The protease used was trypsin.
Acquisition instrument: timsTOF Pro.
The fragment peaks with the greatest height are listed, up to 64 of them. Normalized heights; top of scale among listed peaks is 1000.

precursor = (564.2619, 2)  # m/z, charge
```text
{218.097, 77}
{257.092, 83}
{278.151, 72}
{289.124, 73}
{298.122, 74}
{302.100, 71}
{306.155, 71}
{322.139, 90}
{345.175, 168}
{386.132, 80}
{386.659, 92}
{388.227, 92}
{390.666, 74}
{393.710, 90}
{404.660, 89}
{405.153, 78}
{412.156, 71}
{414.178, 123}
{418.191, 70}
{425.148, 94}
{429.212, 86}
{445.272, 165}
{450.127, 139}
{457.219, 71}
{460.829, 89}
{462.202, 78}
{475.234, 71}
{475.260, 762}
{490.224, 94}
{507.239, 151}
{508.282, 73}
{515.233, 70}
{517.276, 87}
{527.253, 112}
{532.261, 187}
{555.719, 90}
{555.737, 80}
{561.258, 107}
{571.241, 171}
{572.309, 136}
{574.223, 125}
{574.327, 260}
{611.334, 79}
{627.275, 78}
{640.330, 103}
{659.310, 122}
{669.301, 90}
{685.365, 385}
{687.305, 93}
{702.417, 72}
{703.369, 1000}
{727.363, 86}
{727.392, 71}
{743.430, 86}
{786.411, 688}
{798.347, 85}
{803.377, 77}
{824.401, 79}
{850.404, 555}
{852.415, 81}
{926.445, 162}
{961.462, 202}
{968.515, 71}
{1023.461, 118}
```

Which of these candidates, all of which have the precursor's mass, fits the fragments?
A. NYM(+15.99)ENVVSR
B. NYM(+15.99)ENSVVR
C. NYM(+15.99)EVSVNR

C, which is NYM(+15.99)EVSVNR. Per candidate, the matched b and y ions number 5 for A, 5 for B and 7 for C.

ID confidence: 0.99
What each peak is:
y6 703.369
y4 475.260
y7-CH4SO 786.411
y7 850.404
y6-H2O 685.365
y5 574.327
parent-CH4SO++ 532.261
y8++ 507.239
b3 425.148
y3 388.227